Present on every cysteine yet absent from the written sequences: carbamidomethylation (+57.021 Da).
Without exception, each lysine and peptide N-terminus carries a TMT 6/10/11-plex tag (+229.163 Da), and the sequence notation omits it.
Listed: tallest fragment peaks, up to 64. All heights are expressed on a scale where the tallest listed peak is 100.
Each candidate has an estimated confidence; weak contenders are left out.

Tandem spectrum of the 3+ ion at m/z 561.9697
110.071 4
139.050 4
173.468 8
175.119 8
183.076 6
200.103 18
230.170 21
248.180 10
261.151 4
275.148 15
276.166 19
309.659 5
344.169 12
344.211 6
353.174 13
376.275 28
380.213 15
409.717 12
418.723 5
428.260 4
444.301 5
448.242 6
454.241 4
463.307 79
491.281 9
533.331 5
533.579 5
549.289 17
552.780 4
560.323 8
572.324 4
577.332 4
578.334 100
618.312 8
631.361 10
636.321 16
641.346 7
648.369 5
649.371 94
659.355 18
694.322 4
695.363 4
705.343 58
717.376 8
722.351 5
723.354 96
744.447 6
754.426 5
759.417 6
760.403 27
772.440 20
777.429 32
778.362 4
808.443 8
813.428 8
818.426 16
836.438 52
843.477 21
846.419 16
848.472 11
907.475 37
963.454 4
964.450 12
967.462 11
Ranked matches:
- M(+15.99)ATSSLAQADSK, 99%
Modified residues: oxidation on M1; Calculated monoisotopic mass: 1682.8915 Da; Precursor error: -2.5 ppm; Explained intensity: 76%; Backbone bonds with an ion: 10 of 11; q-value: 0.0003; Protein match: coproporphyrinogen oxidase (CTHT_0005000, G0RY10); Residues: 1-12; Taxon: Chaetomium thermophilum; Measured neutral mass: 1682.887 Da; Residues the ladder does not order: M1-A2
Assignments: y1 +K at 376.275, y2 +S at 463.307, y3 +D at 578.334, y4 +A at 649.371, y5 +Q at 777.429, y6 +A at 848.472, b2 +M(+15.99)A at 448.242, b3 +T at 549.289, b4 +S at 636.321, b5 +S at 723.354, b6 +L at 836.438, b7 +A at 907.475, y3-H2O at 560.323, y4-H2O at 631.361, y5-H2O at 759.417, y5-NH3 at 760.403, y5-H2O 2+ at 380.213, b4-CH4SO at 572.324, b4-H2O at 618.312, b5-CH4SO at 659.355, b5-H2O at 705.343, b6-CH4SO at 772.440, b6-H2O at 818.426, b7-CH4SO at 843.477, a5 at 695.363, a6 at 808.443, int AQ at 200.103, tag ion at 230.170

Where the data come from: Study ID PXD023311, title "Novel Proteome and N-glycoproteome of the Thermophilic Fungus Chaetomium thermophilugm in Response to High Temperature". The biological material was derived from Thermochaetoides thermophila. The sample: strain: CGMCC 3.17990; material: mycelium; medium: CCM medium; time: 3 days growth; temperature: 30, 50 and 55 °C mixed in one TMT set; fraction: 4. Enzyme: trypsin. How were the spectra acquired? On Q Exactive Plus, using HCD.